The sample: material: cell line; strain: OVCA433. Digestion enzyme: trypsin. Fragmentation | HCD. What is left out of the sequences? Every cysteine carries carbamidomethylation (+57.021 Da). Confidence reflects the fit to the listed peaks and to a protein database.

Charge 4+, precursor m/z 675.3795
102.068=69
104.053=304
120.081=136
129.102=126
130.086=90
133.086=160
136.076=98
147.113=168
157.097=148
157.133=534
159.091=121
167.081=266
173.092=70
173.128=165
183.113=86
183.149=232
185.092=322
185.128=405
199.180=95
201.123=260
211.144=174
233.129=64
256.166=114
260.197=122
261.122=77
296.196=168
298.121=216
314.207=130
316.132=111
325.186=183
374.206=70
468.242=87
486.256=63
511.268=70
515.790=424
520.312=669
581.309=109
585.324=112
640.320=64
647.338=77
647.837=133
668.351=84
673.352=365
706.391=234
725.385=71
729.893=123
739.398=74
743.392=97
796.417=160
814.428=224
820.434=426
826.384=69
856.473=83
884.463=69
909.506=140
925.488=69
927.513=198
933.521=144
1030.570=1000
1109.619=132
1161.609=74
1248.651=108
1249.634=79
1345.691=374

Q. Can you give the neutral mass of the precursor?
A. 2697.489 Da [(m/z − 1.00728) × 4].

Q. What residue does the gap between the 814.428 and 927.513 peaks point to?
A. The separation is 113.085, consistent with leucine or isoleucine (L/I) at residue mass 113.084.

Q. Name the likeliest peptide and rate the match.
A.
* ALATEVTAGLLSLLPSMPLNWPYLK: confident, 99%

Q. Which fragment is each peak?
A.
- 147.113: y1
- 260.197: y2
- 520.312: y4
- 706.391: y5
- 820.434: y6
- 933.521: y7
- 1030.570: y8
- 515.790: y8++
- 1161.609: y9
- 581.309: y9++
- 1248.651: y10
- 1345.691: y11
- 673.352: y11++
- 729.893: y12++
- 185.128: b2
- 256.166: b3
- 486.256: b5
- 585.324: b6
- 814.428: b9
- 927.513: b10
- 129.102: y1-H2O
- 130.086: y1-NH3
- 468.242: b5-H2O
- 739.398: b8-H2O
- 796.417: b9-H2O
- 909.506: b10-H2O
- 1109.619: b12-H2O
- 157.133: a2
- 157.097: int. PS-CO
- 167.081: int. PS-H2O
- 173.092: int. AT
- 173.128: int. VT-CO
- 183.113: int. VT-H2O
- 183.149: int. LP-CO
- 185.092: int. PS
- 201.123: int. VT
- 211.144: int. LP
- 233.129: int. PY-CO
- 261.122: int. PY
- 296.196: int. LLS-H2O
- 298.121: int. PSM-H2O
- 314.207: int. LLS
- 316.132: int. PSM
- 325.186: int. PLN
- 374.206: int. PYL
- 511.268: int. PLNW
- 104.053: imm. M
- 136.076: imm. Y
- 159.091: imm. W

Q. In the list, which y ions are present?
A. y1, y2, y4, y5, y6, y7, y8, y9, y10, y11 and y12.

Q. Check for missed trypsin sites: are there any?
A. It has none.